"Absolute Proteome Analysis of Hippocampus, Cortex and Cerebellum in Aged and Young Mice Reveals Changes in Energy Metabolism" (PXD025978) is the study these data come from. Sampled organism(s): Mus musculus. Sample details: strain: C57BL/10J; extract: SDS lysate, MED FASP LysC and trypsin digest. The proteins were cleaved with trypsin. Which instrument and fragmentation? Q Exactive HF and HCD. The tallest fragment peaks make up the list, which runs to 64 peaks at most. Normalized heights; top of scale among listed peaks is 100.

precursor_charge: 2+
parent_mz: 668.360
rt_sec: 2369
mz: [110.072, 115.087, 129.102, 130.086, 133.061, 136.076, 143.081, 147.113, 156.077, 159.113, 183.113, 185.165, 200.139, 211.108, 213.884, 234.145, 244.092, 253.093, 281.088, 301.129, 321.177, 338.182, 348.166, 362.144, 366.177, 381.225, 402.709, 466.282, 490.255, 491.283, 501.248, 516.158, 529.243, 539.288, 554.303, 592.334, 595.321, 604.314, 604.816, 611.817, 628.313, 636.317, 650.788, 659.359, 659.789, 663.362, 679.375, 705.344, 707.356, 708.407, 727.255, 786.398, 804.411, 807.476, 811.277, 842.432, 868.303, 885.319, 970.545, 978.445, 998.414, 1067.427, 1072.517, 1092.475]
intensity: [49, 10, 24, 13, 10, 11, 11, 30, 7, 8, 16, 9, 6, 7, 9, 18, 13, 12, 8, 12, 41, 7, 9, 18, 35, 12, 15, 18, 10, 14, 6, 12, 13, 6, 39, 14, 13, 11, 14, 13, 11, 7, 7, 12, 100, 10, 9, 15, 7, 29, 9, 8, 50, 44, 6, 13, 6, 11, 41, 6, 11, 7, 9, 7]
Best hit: IDHYVLEYRK
How sure: 99%
Formula: C62H94N16O17
Monoisotopic mass: 1334.6983 Da
Intensity explained: 41%
Bond coverage: 8 of 9
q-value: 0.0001
Protein match: Fibronectin type III and SPRY domain-containing protein 1 (Fsd1, Q7TPM6)
Residues: 195-204
Neutral mass: 1334.705 Da
Assignments:
| m/z | ion |
|---|---|
| 110.07 | imm(H) |
| 129.10 | y1-H2O |
| 130.09 | y1-NH3 |
| 136.08 | imm(Y) |
| 147.11 | y1 |
| 211.11 | b2-H2O |
| 338.18 | a3 |
| 348.17 | b3-H2O |
| 366.18 | b3 |
| 466.28 | y3 |
| 501.25 | a4 |
| 529.24 | b4 |
| 554.30 | y8^2 |
| 595.32 | y4 |
| 611.82 | y9^2 |
| 628.31 | b5 |
| 659.36 | p-H2O^2 |
| 708.41 | y5 |
| 807.48 | y6 |
| 970.55 | y7 |